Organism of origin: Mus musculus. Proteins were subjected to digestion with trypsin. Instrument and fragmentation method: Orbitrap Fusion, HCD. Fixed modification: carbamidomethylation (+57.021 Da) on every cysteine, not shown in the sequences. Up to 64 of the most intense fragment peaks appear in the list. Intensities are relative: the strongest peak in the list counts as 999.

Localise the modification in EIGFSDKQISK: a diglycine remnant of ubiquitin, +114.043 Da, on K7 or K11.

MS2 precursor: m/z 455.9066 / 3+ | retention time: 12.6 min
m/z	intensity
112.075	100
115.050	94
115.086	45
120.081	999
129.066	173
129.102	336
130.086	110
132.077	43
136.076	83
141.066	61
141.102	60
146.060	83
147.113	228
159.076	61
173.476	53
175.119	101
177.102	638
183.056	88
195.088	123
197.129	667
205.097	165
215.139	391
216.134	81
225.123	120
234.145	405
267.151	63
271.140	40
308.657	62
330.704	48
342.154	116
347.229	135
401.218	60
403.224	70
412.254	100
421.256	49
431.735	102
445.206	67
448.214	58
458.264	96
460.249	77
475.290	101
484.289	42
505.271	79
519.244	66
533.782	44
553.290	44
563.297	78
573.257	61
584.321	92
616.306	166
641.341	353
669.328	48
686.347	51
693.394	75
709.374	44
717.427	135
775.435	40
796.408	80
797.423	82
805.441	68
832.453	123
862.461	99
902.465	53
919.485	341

site: K7 | peptide: EIGFSDK(gg)QISK. Looking at y1 at 147.113, y2 at 234.145 and y3 at 347.229, the match is with K7, not with K11.

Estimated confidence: 0.99
Fragment ions:
- 120.081: F immonium
- 234.145: y2
- 215.139: a2
- 919.485: y7
- 129.102: y1-H2O
- 147.113: y1
- 347.229: y3
- 717.427: y5
- 832.453: y6
- 225.123: b2-H2O
- 130.086: y1-NH3
- 475.290: y4
- 458.264: y4-NH3
- 216.134: y2-H2O
- 460.249: y7^2+
- 445.206: internal-SDK(gg)
- 902.465: y7-NH3
- 553.290: y9-H2O^2+
- 533.782: y8^2+
- 484.289: internal-K(gg)QI